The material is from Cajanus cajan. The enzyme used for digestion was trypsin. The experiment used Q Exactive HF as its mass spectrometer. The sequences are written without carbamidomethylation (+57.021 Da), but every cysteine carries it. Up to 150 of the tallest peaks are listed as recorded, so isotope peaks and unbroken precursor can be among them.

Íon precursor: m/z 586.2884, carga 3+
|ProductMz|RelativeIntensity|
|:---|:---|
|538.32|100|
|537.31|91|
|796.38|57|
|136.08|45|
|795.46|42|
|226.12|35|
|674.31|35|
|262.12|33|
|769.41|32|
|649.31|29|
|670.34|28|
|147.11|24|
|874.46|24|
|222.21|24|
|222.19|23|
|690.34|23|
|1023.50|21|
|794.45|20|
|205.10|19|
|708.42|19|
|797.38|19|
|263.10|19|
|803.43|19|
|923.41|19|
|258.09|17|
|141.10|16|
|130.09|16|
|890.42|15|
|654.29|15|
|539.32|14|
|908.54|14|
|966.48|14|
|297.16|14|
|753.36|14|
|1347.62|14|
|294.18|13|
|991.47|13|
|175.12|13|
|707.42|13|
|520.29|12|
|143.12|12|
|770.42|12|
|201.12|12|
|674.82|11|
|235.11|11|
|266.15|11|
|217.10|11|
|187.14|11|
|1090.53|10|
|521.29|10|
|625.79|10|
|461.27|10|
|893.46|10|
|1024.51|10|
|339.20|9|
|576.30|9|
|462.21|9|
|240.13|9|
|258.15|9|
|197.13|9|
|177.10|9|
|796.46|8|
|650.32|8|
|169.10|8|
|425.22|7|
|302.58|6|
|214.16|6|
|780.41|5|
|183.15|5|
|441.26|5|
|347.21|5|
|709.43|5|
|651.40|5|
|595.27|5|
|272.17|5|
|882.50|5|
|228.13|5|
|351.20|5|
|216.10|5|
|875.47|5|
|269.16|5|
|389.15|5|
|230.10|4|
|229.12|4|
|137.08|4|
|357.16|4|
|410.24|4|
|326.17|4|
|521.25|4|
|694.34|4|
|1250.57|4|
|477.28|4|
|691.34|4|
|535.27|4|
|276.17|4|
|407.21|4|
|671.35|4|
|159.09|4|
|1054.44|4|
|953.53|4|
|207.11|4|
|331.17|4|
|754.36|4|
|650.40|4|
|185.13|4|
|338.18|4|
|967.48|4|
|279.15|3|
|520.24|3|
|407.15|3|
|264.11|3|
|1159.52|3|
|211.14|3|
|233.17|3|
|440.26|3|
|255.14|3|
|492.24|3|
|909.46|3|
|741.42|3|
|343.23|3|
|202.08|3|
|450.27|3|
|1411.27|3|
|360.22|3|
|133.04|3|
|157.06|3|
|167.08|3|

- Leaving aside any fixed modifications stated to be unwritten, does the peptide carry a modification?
  No modifications to list.

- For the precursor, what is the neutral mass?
  M = (m/z − 1.00728) × 3 = 1755.843 Da.

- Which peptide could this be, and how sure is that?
  APQIPCVTHVGGDMFK
Match probability: 99%
Runners-up: none

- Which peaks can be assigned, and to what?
  y1-NH3 at 130.09, imm(C(cam)) at 133.04, a2 at 141.10, y1 at 147.11, b2 at 169.10, a3 at 269.16, b3-H2O at 279.15, y2 at 294.18, b3 at 297.16, int. VTH at 338.18, int. PQI at 339.20, int. PCV at 357.16, b4 at 410.24, y3 at 425.22, int. PCVTH at 595.27, y11++ at 625.79, b6-H2O at 649.31, b6-H2O 13C at 650.32, y6 at 654.29, y12++ at 674.31, y12++ 13C at 674.82, int. PCVTHV at 694.34, y7 at 753.36, y7 13C at 754.36, y8 at 890.42, y9 at 991.47, y10 at 1090.53, y11 at 1250.57, y12 at 1347.62
Likely also present: KESPLDVIAINDTGGVK (3+, m/z 585.99): b2 at 258.15, y4 at 360.22, y5 at 461.27, y6 at 576.30, b6 at 670.34, y7 at 690.34, b7 at 769.41, y8 at 803.43, y9 at 874.46, b8 at 882.50, b9 at 953.53